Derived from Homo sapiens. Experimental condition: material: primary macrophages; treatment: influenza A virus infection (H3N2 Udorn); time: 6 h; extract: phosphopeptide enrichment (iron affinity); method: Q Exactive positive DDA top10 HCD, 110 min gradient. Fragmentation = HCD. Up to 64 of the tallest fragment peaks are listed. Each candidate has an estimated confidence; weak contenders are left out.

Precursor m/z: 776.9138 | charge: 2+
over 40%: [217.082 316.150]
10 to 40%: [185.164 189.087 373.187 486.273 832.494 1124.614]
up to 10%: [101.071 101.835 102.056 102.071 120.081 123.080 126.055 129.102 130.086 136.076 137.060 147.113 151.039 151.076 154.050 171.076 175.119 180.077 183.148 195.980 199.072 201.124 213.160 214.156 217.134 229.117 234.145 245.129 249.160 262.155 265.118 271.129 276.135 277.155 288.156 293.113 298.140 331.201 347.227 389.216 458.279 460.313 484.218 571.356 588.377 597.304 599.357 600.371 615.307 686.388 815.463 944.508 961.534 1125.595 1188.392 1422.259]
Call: SEVIYEPFQLLSK (high, 99%)
Modifications: none; Molecular formula: C73H113N15O22; Monoisotopic mass: 1551.8185 Da; Measured neutral mass: 1551.813 Da
Fragment annotation:
mz,ion
101.071,Imm-Q
102.056,Imm-E
120.081,Imm-F
129.102,y1-H2O
130.086,y1-NH3
136.076,Imm-Y
147.113,y1
185.164,internal VI-CO
189.087,a2
199.072,b2-H2O
201.124,internal LS
213.160,internal VI
217.082,b2
217.134,internal PF-CO
229.117,internal EV
234.145,y2
245.129,internal PF
249.160,internal IY-CO
265.118,internal YE-CO
276.135,internal FQ
277.155,internal IY
288.156,a3
293.113,internal YE
298.140,b3-H2O
316.150,b3
347.227,y3
373.187,internal PFQ
389.216,internal FQL
460.313,y4
486.273,internal PFQL
588.377,y5
599.357,internal PFQLL
686.388,internal PFQLLS
815.463,y7-NH3
832.494,y7
944.508,y8-NH3
961.534,y8